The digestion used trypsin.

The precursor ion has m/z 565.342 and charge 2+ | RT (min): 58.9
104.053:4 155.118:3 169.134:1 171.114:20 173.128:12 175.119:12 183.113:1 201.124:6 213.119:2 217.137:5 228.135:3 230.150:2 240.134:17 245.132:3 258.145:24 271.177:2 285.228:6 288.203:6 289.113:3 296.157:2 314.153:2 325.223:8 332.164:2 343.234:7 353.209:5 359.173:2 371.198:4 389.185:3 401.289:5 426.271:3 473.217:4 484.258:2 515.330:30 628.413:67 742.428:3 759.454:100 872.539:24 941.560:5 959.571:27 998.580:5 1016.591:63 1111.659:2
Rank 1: LGSLMLNILR [99%]
PTMs: none; Molecular formula: C50H92N14O13S; Theoretical neutral mass: 1128.6689 Da; Measured neutral mass: 1128.669 Da; Residues the ladder does not order: none
Interpreted peaks: 175.12: y1, 288.20: y2, 401.29: y3, 515.33: y4, 628.41: y5, 759.45: y6, 872.54: y7, 959.57: y8, 1016.59: y9, 171.11: b2, 258.15: b3, 271.18: y2-NH3, 742.43: y6-NH3, 941.56: y8-H2O, 998.58: y9-H2O, 240.13: b3-H2O, 484.26: b5-H2O, 230.15: a3, 173.13: internal SL-CO, 183.11: internal SL-H2O, 201.12: internal SL, 217.14: internal LM-CO, 228.14: internal LN, 245.13: internal LM, 314.15: internal SLM-H2O, 332.16: internal SLM, 359.17: internal MLN, 389.19: internal GSLM, 104.05: imm M